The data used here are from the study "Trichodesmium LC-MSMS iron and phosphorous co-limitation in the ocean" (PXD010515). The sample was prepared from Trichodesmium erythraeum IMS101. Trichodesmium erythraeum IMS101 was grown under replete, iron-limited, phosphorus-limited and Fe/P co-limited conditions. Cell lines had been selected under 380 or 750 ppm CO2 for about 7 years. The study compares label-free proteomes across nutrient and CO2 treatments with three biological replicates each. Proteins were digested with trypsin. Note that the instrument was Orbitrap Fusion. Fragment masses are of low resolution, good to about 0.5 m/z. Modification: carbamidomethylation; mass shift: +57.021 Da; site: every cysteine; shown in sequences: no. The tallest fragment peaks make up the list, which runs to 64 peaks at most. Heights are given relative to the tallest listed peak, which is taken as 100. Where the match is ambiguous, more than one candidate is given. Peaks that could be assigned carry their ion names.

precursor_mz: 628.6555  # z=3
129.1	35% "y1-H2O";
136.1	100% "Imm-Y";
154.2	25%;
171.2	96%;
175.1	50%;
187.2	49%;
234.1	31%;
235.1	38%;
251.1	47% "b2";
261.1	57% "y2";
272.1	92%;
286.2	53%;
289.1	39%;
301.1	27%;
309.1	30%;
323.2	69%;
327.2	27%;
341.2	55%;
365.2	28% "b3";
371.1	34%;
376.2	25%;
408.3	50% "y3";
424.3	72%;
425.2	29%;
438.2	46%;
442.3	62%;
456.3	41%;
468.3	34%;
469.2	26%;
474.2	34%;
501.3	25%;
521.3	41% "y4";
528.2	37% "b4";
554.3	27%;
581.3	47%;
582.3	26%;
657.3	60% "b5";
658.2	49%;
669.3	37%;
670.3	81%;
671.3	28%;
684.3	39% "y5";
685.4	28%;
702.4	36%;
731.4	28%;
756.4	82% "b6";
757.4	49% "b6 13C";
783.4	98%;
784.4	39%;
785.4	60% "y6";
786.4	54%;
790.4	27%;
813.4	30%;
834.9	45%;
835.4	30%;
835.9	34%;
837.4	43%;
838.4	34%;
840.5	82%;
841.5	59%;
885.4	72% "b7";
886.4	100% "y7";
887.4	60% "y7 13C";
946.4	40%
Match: IHNYEVELTTYLFNK - 99%
Elemental formula: C88H130N20O26
Precursor mass error: -1.0 ppm
Explained intensity: 30%
Backbone bonds with an ion: 12 of 14
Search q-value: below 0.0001
Species: Trichodesmium erythraeum